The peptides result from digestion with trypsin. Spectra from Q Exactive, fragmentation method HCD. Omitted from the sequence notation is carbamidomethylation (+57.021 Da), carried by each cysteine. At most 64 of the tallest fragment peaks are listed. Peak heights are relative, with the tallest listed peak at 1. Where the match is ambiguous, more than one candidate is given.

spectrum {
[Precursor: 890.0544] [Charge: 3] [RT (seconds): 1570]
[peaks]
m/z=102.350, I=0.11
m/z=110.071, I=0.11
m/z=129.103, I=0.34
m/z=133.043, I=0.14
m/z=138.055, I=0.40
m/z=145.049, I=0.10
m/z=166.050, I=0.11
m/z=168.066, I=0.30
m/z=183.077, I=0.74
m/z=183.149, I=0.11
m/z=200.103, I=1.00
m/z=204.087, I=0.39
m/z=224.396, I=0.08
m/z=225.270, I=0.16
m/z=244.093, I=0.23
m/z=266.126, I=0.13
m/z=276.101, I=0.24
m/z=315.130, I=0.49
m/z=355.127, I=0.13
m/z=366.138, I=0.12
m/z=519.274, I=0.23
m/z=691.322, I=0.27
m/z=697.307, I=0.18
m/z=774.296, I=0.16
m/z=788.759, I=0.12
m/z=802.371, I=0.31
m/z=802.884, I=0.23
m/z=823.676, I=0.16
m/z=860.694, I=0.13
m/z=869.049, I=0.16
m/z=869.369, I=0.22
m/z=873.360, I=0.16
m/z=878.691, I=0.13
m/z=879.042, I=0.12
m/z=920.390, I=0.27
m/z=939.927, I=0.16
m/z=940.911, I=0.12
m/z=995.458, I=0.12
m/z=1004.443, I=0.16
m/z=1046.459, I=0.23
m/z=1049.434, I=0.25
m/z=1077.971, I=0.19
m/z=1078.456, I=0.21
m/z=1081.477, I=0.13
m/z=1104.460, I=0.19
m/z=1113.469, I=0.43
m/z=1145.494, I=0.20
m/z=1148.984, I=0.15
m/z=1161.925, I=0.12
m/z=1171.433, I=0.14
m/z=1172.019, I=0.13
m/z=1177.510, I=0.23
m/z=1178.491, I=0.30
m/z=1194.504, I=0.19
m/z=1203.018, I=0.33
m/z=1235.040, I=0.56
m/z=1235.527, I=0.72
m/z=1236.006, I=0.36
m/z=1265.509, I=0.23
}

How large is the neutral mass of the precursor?
2667.141 Da, the result of (m/z minus 1.00728) times 3.

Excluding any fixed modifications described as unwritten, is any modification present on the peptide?
Yes, modified as follows: oxidation on M7 and oxidation on M9.

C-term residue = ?
K, that is, lysine.

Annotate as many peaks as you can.
- y4, 519.274
- y6, 691.322
- y9, 920.390
- y10, 1049.434
- y11, 1178.491
- y12, 1265.509
- y13²⁺, 697.307
- y15²⁺, 802.371
- y17²⁺, 939.927
- y18²⁺, 1004.443
- y19²⁺, 1077.971
- y20²⁺, 1113.469
- y21²⁺, 1148.984
- y22²⁺, 1177.510
- y23²⁺, 1235.040
- b2, 200.103
- b3, 315.130
- y1-H2O, 129.103
- y18-H2O²⁺, 995.458
- y20-CH4SO²⁺, 1081.477
- y20-H2O²⁺, 1104.460
- y23-CH4SO²⁺, 1203.018
- b2-NH3, 183.077
- b4-NH3, 355.127
- QD internal, 244.093
- M[Oxidation]Q internal, 276.101

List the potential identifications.
AQDGAAM[Oxidation]EM[Oxidation]QPLKSEEGGDGDEKDK (0.99)

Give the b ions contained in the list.
b2 and b3.

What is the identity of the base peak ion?
The m/z 200.103 peak is b2, meaning the first 2 residues (AQ), charge 1+.